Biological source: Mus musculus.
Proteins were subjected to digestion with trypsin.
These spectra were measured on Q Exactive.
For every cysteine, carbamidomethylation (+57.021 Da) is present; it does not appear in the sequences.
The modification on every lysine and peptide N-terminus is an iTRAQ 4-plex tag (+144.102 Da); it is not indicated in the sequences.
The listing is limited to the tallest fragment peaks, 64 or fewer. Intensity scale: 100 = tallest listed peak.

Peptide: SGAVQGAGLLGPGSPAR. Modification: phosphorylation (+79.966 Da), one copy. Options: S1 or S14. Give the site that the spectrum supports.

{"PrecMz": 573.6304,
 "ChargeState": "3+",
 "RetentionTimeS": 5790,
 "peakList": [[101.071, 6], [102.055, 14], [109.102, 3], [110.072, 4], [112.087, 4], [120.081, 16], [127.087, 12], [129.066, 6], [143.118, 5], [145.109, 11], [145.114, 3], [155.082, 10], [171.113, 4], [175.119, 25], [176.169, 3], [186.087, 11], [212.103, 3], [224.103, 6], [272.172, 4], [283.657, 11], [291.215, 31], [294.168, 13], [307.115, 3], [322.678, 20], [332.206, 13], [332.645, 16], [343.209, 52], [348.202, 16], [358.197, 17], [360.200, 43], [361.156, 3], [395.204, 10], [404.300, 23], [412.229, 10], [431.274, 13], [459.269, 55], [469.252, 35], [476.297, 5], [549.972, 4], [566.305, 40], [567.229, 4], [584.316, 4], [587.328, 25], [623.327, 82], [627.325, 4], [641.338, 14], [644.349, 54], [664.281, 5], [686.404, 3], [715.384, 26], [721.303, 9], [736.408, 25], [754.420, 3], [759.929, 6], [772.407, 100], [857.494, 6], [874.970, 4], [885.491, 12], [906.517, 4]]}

SGAVQGAGLLGPGS[+79.9663]PAR, modified at S14. The ions b4 at 459.269, b6 at 644.349 and b8 at 772.407 fit S14 and not S1.

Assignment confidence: 0.99
Peak identities: 101.071 imm(Q); 112.087 imm(R-17); 127.087 internal-GP-28; 129.066 internal-GA; 143.118 internal-AV-28; 145.109 tag ion; 155.082 internal-GP; 171.113 internal-AV; 175.119 y1; 186.087 internal-QG; 212.103 internal-GPG; 283.657 y6-98^2+; 332.206 a3; 332.645 y6^2+; 343.209 y3; 360.200 b3; 361.156 y7^2+; 412.229 y4-98; 431.274 a4; 459.269 b4; 469.252 y5-98; 566.305 y6-98; 567.229 y5; 587.328 b5; 623.327 y7-98; 627.325 b6-17; 644.349 b6; 664.281 y6; 715.384 b7; 721.303 y7; 736.408 y8-98; 772.407 b8; 857.494 a9; 885.491 b9; 906.517 y10-98